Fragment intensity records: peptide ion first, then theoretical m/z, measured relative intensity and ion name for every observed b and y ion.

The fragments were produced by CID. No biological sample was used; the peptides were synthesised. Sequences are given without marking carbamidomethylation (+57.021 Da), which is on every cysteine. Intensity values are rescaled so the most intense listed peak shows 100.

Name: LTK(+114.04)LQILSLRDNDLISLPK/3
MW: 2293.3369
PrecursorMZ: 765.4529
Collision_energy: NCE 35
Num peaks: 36
244.166 10 y(2)
335.729 1 y(6)²⁺
357.250 4 y(3)
444.282 5 y(4)
457.277 14 b(3)
506.313 2 b(8)²⁺
507.777 2 y(9)²⁺
557.366 4 y(5)
562.856 2 b(9)²⁺
570.361 12 b(4)
585.828 10 y(10)²⁺
640.906 4 b(10)²⁺
642.370 10 y(11)²⁺
670.450 17 y(6)
685.886 54 y(12)²⁺
698.420 18 b(5)
742.428 45 y(13)²⁺
755.441 4 b(12)²⁺
785.477 2 y(7)
798.970 25 y(14)²⁺
811.504 7 b(6)
812.954 12 b(13)²⁺
862.999 100 y(15)²⁺
869.497 7 b(14)²⁺
899.520 8 y(8)
919.541 72 y(16)²⁺
924.588 7 b(7)
926.039 7 b(15)²⁺
969.555 16 b(16)²⁺
1011.620 5 b(8)
1014.547 5 y(9)
1026.097 16 b(17)²⁺
1040.610 73 y(17)²⁺
1074.623 4 b(18)²⁺
1091.134 12 y(18)²⁺
1124.704 2 b(9)

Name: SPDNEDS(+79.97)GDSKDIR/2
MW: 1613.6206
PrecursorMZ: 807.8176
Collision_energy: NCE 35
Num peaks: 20
288.203 58 y(2)
300.119 1 b(3)
403.230 3 y(3)
414.162 2 b(4)
531.325 2 y(4)
543.205 4 b(5)
618.357 18 y(5)
658.231 56 b(6)
715.775 100 y(12)²⁺
733.384 2 y(6)
764.302 25 y(13)²⁺
790.405 26 y(7)
957.404 12 y(8)
997.278 8 b(9)
1072.431 3 y(9)
1201.473 2 y(10)
1212.405 5 b(11)
1315.516 3 y(11)
1327.432 22 b(12)
1440.516 4 b(13)

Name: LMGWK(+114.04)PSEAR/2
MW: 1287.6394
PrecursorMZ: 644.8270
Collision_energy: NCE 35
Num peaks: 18
245.132 3 b(2)
246.156 9 y(2)
302.153 2 b(3)
375.199 3 y(3)
401.214 10 y(6)²⁺
462.231 3 y(4)
488.233 7 b(4)
494.254 13 y(7)²⁺
522.765 57 y(8)²⁺
559.283 100 y(5)
588.285 22 y(9)²⁺
730.370 43 b(5)
801.421 34 y(6)
914.455 1 b(7)
987.501 2 y(7)
1043.498 6 b(8)
1044.522 20 y(8)
1114.535 1 b(9)

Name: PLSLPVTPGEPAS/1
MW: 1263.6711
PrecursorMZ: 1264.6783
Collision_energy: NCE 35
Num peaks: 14
411.260 3 b(4)
508.313 3 b(5)
557.257 51 y(6)
607.381 7 b(6)
658.304 50 y(7)
708.429 33 b(7)
805.482 3 b(8)
854.425 93 y(9)
862.503 6 b(9)
967.509 21 y(10)
991.546 100 b(10)
1054.542 8 y(11)
1088.599 3 b(11)
1159.636 39 b(12)

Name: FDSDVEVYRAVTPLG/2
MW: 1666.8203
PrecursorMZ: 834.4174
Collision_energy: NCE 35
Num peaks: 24
286.176 28 y(3)
387.224 41 y(4)
465.162 1 b(4)
486.292 1 y(5)
557.329 2 y(6)
564.230 3 b(5)
641.309 1 b(11)²⁺
691.833 8 b(12)²⁺
693.273 5 b(6)
703.370 2 y(13)²⁺
713.430 10 y(7)
740.359 5 b(13)²⁺
760.883 2 y(14)²⁺
792.341 9 b(7)
796.901 33 b(14)²⁺
876.494 15 y(8)
955.404 6 b(8)
975.562 7 y(9)
1104.605 11 y(10)
1111.505 9 b(9)
1182.543 5 b(10)
1203.673 2 y(11)
1281.611 94 b(11)
1382.659 100 b(12)

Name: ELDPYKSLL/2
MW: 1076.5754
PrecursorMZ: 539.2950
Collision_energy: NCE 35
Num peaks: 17
243.134 18 b(2)
245.186 10 y(2)
312.192 4 y(5)²⁺
332.218 15 y(3)
358.161 18 b(3)
360.718 100 y(6)²⁺
417.206 1 b(7)²⁺
418.232 30 y(7)²⁺
460.313 46 y(4)
473.748 28 b(8)²⁺
618.277 4 b(5)
623.376 10 y(5)
720.429 96 y(6)
746.372 7 b(6)
833.404 7 b(7)
835.456 58 y(7)
946.488 52 b(8)